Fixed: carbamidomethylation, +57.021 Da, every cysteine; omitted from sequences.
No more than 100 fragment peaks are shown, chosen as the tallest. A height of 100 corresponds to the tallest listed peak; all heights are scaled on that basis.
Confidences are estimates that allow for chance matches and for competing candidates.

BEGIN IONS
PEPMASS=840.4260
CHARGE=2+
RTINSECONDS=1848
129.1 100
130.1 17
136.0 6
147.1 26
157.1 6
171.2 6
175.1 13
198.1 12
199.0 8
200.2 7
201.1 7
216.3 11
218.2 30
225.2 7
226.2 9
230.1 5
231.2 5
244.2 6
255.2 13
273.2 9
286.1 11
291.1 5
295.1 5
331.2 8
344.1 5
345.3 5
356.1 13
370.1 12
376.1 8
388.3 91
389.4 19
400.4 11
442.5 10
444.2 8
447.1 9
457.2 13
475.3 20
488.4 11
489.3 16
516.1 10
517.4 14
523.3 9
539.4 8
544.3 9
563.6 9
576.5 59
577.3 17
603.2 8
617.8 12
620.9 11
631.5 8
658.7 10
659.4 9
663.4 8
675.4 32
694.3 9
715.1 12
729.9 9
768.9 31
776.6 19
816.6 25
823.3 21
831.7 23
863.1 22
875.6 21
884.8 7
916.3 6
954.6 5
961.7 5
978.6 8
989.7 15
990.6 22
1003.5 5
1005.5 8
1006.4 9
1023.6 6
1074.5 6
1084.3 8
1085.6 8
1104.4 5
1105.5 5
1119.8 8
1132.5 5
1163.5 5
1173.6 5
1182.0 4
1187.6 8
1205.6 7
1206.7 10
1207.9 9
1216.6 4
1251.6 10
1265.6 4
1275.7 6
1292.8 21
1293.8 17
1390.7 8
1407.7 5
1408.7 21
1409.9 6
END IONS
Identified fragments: y1 +K at 147.1; y2 +A at 218.2; y3 +L at 331.2; y4 +G at 388.3; y5 +T at 489.3; y6 +S at 576.5; y9 +SLV at 875.6; y10 +N at 989.7; y13 +SSE at 1292.8; y14 +D at 1407.7; y15^2 +K at 768.9; b3 +GSK at 273.2; b5 +DS at 475.3; b10 at 1005.5; y1-H2O at 129.1; y2-NH3 at 201.1; y14-NH3 at 1390.7; b3-H2O at 255.2; b5-H2O at 457.2; b6-H2O at 544.3; b12-H2O at 1173.6; a7 at 663.4; y7 or b14^2 at 675.4; precursor-H2O^2 at 831.7; y4 M+1 at 389.4; y6 M+1 at 577.3; y13 M+1 at 1293.8
First choice: GSKDSSENSLVSTGLAK, probability 99%
Theoretical neutral mass: 1678.8374 Da | Cleavages seen: 13 of 16 | From protein: Acyl-ACP thioesterase superfamily protein (MSMEG_0909, A0QQX4) | Position in protein: 7-23 | Protein's organism: Mycolicibacterium smegmatis | Measured neutral mass: 1678.837 Da | Order taken from the database: G1-S2, S6-E7, S9-L10

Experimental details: The biological source of the sample is Mycolicibacterium smegmatis. Conditions of this sample: material: whole cells; medium: Middlebrook 7H9; time: mid-exponential phase (OD600 0.8); genotype: wild type. Cleaved with trypsin. The data come from Orbitrap Fusion. Fragment m/z values are accurate only to about 0.5.